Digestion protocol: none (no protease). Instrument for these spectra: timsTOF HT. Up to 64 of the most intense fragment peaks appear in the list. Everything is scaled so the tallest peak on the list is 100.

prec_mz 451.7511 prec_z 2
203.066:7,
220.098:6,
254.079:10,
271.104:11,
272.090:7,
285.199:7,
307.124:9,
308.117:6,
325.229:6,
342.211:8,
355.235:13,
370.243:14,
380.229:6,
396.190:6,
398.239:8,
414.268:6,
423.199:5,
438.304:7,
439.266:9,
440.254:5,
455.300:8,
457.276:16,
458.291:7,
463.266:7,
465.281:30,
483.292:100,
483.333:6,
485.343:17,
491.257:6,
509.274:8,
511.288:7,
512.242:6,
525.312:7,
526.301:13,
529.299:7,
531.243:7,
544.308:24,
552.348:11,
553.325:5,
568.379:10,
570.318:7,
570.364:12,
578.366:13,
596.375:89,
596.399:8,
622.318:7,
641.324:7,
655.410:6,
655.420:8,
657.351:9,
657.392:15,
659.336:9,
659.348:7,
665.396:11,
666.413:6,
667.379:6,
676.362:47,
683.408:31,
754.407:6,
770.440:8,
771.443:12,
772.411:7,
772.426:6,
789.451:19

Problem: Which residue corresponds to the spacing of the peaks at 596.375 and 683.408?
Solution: They sit 87.033 apart, and that matches serine (S) (residue mass 87.032).

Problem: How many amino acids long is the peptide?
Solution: A total of 8 residues.

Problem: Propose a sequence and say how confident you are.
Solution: [Acetyl]-ALKQISSN (99%)

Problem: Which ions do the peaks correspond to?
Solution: 307.124 is y3 +SSN, 676.362 is y6 +KQI, 789.451 is y7 +L, 355.235 is b3 +[Acetyl]-ALK, 483.292 is b4 +Q, 596.375 is b5 +I, 683.408 is b6 +S, 342.211 is b6²⁺, 770.440 is b7 +S, 203.066 is y2-NH3, 531.243 is y5-NH3, 659.336 is y6-NH3, 771.443 is y7-H2O, 772.426 is y7-NH3, 465.281 is b4-H2O, 578.366 is b5-H2O, 665.396 is b6-H2O, 455.300 is a4, 568.379 is a5, 655.410 is a6, 370.243 is internal LKQ, 457.276 is internal KQIS

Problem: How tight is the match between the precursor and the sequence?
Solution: From the calculated m/z, 451.7507, an error of +0.8 ppm follows.

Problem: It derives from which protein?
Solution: S-formylglutathione hydrolase (Esd, Q9R0P3), residues 2 to 9.

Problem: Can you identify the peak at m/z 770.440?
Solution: At m/z 770.440: b7, corresponding to the first 7 residues (ALKQISS), charge 1+.